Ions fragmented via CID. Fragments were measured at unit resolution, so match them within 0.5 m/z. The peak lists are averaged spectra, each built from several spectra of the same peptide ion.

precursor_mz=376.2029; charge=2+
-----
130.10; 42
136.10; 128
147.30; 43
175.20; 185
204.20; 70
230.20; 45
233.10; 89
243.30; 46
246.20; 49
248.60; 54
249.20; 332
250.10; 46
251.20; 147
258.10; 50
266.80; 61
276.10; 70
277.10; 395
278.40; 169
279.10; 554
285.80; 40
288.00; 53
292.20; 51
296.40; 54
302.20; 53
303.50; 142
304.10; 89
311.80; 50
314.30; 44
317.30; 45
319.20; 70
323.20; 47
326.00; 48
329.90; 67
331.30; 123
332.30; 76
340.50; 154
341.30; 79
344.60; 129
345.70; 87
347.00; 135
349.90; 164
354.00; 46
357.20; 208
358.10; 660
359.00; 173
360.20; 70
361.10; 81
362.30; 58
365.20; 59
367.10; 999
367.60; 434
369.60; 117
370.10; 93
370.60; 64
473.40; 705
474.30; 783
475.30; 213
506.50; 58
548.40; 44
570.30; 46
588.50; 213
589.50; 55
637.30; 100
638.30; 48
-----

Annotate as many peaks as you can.
147.30 y1, 204.20 y2, 251.20 a2, 279.10 b2, 303.50 y3, 367.10 precursor-H2O++, 473.40 y5, 548.40 b5, 588.50 y6, 589.50 y6 13C

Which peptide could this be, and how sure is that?
1. YDGLVGK - 0.95

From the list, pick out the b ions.
b2 and b5.

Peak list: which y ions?
y1, y2, y3, y5 and y6.